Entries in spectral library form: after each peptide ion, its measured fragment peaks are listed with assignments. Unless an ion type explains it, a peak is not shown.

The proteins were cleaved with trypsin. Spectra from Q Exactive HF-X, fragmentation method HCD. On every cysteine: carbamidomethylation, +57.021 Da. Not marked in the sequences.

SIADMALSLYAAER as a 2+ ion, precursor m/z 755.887
136.08;21.7% [Y immonium], 157.13;4.4% [int(IA-CO)], 173.13;100.0% [a2], 175.12;34.6% [y1], 183.11;6.8% [b2-H2O], 185.13;6.9% [int(IA)], 187.07;5.3% [int(AD)], 201.09;4.0% [int(AE)],
201.12;62.0% [b2], 249.16;9.5% [int(LY-CO)], 254.15;4.9% [b3-H2O], 272.16;10.7% [b3], 277.16;6.6% [int(LY)], 304.16;6.8% [y2], 318.11;14.6% [int(ADM)], 369.18;11.1% [b4-H2O],
375.20;11.7% [y3], 387.19;16.9% [b4], 389.15;8.3% [int(ADMA)], 446.24;14.5% [y4], 500.22;10.1% [b5-H2O], 589.26;5.6% [b6], 609.30;26.6% [y5], 722.39;18.3% [y6],
809.42;60.6% [y7], 922.50;46.1% [y8], 993.54;39.7% [y9], 1124.58;17.3% [y10], 1239.61;15.8% [y11], 1310.65;22.4% [y12]
Confidence in the match: 99%